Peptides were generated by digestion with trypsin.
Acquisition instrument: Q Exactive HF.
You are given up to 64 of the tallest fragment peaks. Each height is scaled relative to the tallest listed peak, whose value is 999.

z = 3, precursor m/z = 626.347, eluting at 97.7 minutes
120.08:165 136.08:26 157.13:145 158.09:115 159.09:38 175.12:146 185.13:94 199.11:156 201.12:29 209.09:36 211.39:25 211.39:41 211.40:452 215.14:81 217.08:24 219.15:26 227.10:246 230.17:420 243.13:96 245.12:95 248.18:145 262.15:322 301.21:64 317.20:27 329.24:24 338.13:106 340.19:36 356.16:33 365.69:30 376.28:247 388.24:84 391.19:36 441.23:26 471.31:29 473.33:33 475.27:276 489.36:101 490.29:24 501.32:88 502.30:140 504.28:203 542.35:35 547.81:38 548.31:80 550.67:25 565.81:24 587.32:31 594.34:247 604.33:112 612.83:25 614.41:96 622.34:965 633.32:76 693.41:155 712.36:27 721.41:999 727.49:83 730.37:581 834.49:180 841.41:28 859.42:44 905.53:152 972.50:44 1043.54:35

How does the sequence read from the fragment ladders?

Precursor: m/z 626.347; charge: 3+; neutral mass: 1876.019 Da.

y-ion ladder, read starting at the C-terminus, from H2O plus a proton (19.018):
y1 175.12: +156.10 = R
y2 262.15: +87.03 = S
y3 391.19: +129.04 = E
y4 504.28: +113.09 = L/I
y5 633.32: +129.04 = E
y6 730.37: +97.05 = P
y7 859.42: +129.05 = E
y8 972.50: +113.08 = L/I
y9 1043.54: +71.04 = A
Remaining mass between the last y ion and MH+: 833.49 = a gap (residues unknown)

b-ion ladder, read starting at the N-terminus, from a single proton (1.007):
b1 301.21: +300.20 = A with the terminal +229.16
b2 388.24: +87.03 = S
b3 475.27: +87.03 = S
b4 622.34: +147.07 = F
b5 721.41: +99.07 = V
b6 834.49: +113.08 = L/I
b7 905.53: +71.04 = A

Match = [TMT6plex]-ASSFVLALEPELESR, mass (calc.) = 1876.014 Da. The masses do not tell L from I, so that choice is not read from the ladders.

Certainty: 0.99
Fragment matches: immonium F 120.08, int. LA-CO 157.13, y1-NH3 158.09, y1 175.12, int. LA 185.13, int. EP-CO 199.11, int. EP-H2O 209.09, int. LE-CO 215.14, int. ES 217.08, int. EP 227.10, whole tag 230.17, int. LE 243.13, y2-NH3 245.12, y2 262.15, b1 301.21, int. LEP 340.19, y6(2+) 365.69, b2 388.24, y3 391.19, b3 475.27, y4 504.28, a4 594.34, b4-H2O 604.33, b4 622.34, y5 633.32, a5 693.41, y6-H2O 712.36, b5 721.41, y6 730.37, b6 834.49, y7-H2O 841.41, y7 859.42, b7 905.53, y8 972.50, y9 1043.54